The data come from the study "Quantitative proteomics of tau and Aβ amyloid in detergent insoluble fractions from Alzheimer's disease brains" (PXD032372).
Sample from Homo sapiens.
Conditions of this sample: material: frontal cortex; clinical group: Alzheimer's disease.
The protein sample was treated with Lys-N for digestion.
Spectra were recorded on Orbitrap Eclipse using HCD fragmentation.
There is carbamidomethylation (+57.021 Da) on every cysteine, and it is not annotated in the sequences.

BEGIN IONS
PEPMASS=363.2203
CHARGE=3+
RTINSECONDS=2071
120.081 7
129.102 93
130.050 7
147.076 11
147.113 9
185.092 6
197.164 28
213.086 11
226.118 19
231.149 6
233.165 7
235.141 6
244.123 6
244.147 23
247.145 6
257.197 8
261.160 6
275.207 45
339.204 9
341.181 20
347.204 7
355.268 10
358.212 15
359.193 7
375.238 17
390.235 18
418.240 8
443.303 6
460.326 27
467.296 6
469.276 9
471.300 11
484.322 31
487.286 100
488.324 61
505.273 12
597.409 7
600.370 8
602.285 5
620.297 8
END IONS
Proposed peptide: KLILDSARAT
P(correct): 0.90
Modified residues: none
Explained intensity: 7%
Cleavages seen: 5 of 9
Protein's organism: Homo sapiens
Assignments: 347.204 -> y3 +RAT, 418.240 -> y4 +A, 505.273 -> y5 +S, 620.297 -> y6 +D, 355.268 -> b3 +KLI, 602.285 -> y6-H2O
Probable co-eluting peptide: KVFLLPDKK (3+, m/z 363.23): 147.113 -> y1, 275.207 -> y2, 375.238 -> b3, 390.235 -> y3, 487.286 -> y4, 488.324 -> b4, 600.370 -> y5